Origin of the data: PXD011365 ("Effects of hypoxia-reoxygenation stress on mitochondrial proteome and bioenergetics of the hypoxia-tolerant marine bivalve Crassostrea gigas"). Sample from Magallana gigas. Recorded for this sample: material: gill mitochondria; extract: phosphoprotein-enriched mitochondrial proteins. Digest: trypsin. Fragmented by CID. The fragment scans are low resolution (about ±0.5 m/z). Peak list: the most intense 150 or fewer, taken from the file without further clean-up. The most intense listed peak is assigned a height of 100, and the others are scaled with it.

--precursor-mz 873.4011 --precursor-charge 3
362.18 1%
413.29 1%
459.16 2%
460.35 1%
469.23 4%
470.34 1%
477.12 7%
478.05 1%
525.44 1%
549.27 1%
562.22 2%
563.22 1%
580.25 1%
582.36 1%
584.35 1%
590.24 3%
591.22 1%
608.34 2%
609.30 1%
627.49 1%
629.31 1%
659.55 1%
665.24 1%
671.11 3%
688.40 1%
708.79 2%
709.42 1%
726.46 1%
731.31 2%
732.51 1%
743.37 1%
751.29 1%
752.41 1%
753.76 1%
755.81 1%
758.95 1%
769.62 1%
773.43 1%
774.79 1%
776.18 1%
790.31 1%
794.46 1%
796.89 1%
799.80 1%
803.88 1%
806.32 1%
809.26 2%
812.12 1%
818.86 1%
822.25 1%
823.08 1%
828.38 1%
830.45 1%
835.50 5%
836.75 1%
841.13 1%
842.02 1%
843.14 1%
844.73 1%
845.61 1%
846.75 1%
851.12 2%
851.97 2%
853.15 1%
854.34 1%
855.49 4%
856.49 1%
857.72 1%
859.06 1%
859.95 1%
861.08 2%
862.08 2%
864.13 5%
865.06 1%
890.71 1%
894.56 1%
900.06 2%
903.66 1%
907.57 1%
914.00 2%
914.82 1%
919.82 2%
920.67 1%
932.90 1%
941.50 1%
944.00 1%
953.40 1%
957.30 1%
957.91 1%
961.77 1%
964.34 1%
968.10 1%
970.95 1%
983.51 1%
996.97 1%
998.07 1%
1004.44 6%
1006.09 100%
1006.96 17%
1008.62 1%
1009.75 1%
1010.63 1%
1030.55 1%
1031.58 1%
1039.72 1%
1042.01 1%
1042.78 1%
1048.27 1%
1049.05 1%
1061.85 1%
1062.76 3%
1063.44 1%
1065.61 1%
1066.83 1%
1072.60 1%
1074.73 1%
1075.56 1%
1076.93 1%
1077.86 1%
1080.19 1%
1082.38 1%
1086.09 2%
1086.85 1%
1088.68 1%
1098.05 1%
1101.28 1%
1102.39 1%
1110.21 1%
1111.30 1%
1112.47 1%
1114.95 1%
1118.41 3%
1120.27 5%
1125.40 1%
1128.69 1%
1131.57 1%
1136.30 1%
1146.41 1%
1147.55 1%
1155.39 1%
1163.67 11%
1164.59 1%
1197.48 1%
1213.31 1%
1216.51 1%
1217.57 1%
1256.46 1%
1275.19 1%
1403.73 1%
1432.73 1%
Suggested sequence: EYSDLPDEYDDLNLGKGEGVAYR
Posterior probability: 90%
PTMs: none
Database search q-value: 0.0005
Measured neutral mass: 2617.181 Da
Fragment annotation:
835.50: y_15++
900.06: y_16++
1006.09: y_18++
671.11: y_18+++
1062.76: y_19++
708.79: y_19+++
1120.27: y_20++
608.34: b_5+
477.12: b_4-H2O+
590.24: b_5-H2O+
1163.67: y_11+ or y_21++
478.05: b_4-H2O+ isotope
591.22: b_5-H2O+ isotope
609.30: b_5+ isotope